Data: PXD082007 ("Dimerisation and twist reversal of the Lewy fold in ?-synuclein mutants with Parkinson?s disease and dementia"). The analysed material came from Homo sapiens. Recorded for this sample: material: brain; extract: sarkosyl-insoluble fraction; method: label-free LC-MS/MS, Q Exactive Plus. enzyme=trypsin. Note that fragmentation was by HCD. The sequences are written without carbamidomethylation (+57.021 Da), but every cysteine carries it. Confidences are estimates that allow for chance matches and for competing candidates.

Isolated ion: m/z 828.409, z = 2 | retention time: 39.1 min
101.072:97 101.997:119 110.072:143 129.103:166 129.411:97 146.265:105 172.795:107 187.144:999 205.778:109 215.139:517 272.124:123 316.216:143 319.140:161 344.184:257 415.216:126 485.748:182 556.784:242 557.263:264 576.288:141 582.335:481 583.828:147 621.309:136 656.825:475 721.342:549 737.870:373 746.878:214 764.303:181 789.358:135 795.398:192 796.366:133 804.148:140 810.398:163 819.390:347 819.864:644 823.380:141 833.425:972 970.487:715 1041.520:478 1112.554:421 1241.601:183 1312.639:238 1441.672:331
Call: TIEAEAAHGTVTRHY (0.99)
Modifications: none
Chemical formula: C71H110N22O24
Theoretical neutral mass: 1654.8063 Da
Explained intensity: 71%
Backbone bonds with an ion: 10 of 14
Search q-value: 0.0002
Protein: Isocitrate dehydrogenase [NADP], mitochondrial (IDH2, P48735)
Protein positions: 341-355
Taxon: Homo sapiens
Neutral mass: 1654.803 Da
Termini: one end was not made by the enzyme
Residues whose order the peaks leave open: T1-I2, G9-V11, T12-R13
Peak labels: 319.140 y2; 576.288 y4; 833.425 y7; 970.487 y8; 485.748 y8^2; 1041.520 y9; 1112.554 y10; 556.784 y10^2; 1241.601 y11; 621.309 y11^2; 1312.639 y12; 656.825 y12^2; 1441.672 y13; 721.342 y13^2; 215.139 b2; 344.184 b3; 415.216 b4; 823.380 b8; 737.870 b14^2; 187.144 a2; 795.398 a8; 819.390 precursor-18^2; 272.124 AEA internal; 110.072 imm(H)